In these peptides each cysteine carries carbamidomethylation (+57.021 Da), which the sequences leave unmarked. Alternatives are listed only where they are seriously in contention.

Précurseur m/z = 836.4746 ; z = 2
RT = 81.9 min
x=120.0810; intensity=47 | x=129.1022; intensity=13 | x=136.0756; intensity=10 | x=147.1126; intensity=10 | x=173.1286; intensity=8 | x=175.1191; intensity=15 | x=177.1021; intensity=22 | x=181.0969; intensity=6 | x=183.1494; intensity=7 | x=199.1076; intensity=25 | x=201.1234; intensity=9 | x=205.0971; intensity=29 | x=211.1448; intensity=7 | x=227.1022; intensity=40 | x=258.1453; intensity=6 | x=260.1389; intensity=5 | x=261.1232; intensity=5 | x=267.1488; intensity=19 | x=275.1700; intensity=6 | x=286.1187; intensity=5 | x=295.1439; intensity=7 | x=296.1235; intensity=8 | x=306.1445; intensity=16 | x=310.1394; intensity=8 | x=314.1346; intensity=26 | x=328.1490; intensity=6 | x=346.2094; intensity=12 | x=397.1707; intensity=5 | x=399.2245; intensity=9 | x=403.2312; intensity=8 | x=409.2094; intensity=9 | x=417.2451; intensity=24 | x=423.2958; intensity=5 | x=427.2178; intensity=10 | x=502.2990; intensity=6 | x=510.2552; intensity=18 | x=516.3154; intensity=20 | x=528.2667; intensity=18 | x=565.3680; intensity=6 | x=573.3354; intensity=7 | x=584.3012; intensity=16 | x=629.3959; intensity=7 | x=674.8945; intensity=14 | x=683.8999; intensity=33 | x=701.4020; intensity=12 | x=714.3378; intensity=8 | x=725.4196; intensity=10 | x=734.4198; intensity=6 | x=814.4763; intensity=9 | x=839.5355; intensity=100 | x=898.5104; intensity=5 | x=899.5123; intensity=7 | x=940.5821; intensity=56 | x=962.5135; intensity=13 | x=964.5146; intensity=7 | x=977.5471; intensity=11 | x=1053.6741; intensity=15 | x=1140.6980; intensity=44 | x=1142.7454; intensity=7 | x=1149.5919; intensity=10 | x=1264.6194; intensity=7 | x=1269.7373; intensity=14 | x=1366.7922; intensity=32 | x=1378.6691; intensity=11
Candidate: GFTPESLTPLIVAAQK [90%]
Molecular formula: C77H126N18O23
Monoisotopic mass: 1670.9243 Da
Bond coverage: 13 of 15
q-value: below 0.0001
Protein: Electron transfer flavoprotein subunit alpha (A0A7M7ISG8)
Location: 89-104
Observed mass: 1670.935 Da
Residues whose order the peaks leave open: G1-F2, P9-L10
Annotation:
y1: 147.1126
y2: 275.1700
y3: 346.2094
y4: 417.2451
y5: 516.3154
y6: 629.3959
y8: 839.5355
y9: 940.5821
y10: 1053.6741
y11: 1140.6980
y12: 1269.7373
y13: 1366.7922
y13++: 683.8999
y14++: 734.4198
b2: 205.0971
b3: 306.1445
y1-H2O: 129.1022
y2-NH3: 258.1453
y13-H2O++: 674.8945
y14-H2O++: 725.4196
b7-H2O: 714.3378
a2: 177.1021
int. SL-CO: 173.1286
int. TP-H2O: 181.0969
int. PL-CO: 183.1494
int. TP: 199.1076
int. SL: 201.1234
int. PL: 211.1448
int. PE: 227.1022
int. PES-H2O: 296.1235
int. TPE-H2O: 310.1394
int. PES: 314.1346
int. TPE: 328.1490
int. SLTP: 399.2245
int. PLIV: 423.2958
int. PESL: 427.2178
int. PESLT: 528.2667
int. PLIVAA: 565.3680
F immonium: 120.0810

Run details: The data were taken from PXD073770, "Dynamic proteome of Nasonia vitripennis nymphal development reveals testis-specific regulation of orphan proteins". The sample derives from Nasonia vitripennis. Proteins were proteolysed with trypsin. Analysis was carried out on Q Exactive HF.